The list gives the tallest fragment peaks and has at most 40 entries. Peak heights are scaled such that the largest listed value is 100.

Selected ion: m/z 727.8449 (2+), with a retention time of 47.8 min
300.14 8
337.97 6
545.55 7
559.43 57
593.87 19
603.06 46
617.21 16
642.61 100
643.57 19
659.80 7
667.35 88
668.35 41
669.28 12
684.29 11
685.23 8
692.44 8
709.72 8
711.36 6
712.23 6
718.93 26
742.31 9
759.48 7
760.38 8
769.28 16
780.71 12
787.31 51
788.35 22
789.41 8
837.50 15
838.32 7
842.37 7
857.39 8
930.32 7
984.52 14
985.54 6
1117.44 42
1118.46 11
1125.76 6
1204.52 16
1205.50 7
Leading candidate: SYSPYDM[Oxidation]LESIK[Label:13C(6)]
Confidence in the match: moderate
Observed mass: 1453.675 Da
Marked peaks:
y6: 742.31
y7: 857.39
y9: 1117.44
y9(2+): 559.43
y10: 1204.52
y10(2+): 603.06
y11(2+): 684.29
b3: 337.97
y10-H2O(2+): 593.87
b7-H2O: 842.37
prec-H2O(2+): 718.93
y9 isotope: 1118.46
y10 isotope: 1205.50

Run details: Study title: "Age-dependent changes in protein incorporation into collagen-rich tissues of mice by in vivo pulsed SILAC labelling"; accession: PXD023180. Organism: Mus musculus. Conditions of this sample: treatment: pulsed SILAC heavy lysine diet. Proteins were proteolysed with trypsin. The technique used to fragment the peptides was CID. The fragment scans are low resolution (about ±0.5 m/z).